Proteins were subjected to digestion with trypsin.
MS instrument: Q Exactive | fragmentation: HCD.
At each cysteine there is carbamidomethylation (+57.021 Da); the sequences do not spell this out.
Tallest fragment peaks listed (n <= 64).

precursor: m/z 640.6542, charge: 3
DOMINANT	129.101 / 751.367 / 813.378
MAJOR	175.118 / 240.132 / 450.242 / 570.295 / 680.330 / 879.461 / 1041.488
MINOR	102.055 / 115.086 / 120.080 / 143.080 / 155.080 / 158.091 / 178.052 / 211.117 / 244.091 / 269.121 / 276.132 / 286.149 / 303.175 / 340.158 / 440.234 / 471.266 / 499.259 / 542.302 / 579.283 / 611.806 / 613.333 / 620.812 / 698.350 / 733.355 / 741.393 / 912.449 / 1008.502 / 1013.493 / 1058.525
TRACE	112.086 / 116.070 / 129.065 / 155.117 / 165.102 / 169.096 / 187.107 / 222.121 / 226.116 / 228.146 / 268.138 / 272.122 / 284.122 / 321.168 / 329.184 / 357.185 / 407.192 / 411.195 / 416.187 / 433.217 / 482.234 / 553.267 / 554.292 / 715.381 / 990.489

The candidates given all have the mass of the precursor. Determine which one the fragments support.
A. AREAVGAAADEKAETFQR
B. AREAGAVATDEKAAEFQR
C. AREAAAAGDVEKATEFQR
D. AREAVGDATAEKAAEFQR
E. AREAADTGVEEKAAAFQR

Answer: C
Counting the matched b and y ions gives 13 for A, 6 for B, 22 for C, 6 for D and 6 for E.

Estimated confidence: confident
Annotated peaks:
y1+: 175.118
y2+: 303.175
y3+: 450.242
y4+: 579.283
y5+: 680.330
y6+: 751.367
y7+: 879.461
y7++: 440.234
y8+: 1008.502
y9++: 554.292
y10++: 611.806
b2+: 228.146
b3+: 357.185
b5+: 499.259
b6+: 570.295
b7++: 321.168
b8+: 698.350
b9+: 813.378
b9++: 407.192
b10+: 912.449
b11+: 1041.488
b13++: 620.812
y1-NH3+: 158.091
y2-NH3+: 286.149
y3-NH3+: 433.217
y6-H2O+: 733.355
y8-H2O+: 990.489
b2-NH3+: 211.117
b3-NH3+: 340.158
b4-NH3+: 411.195
b5-NH3+: 482.234
b6-NH3+: 553.267
a5+: 471.266
a6+: 542.302
a11+: 1013.493
internal-AA-CO: 115.086
internal-AG: 129.065
internal-AA: 143.080
internal-AGD: 244.091
internal-EAA: 272.122
internal-FQ: 276.132
imm E: 102.055
imm R-NH3: 112.086
imm F: 120.080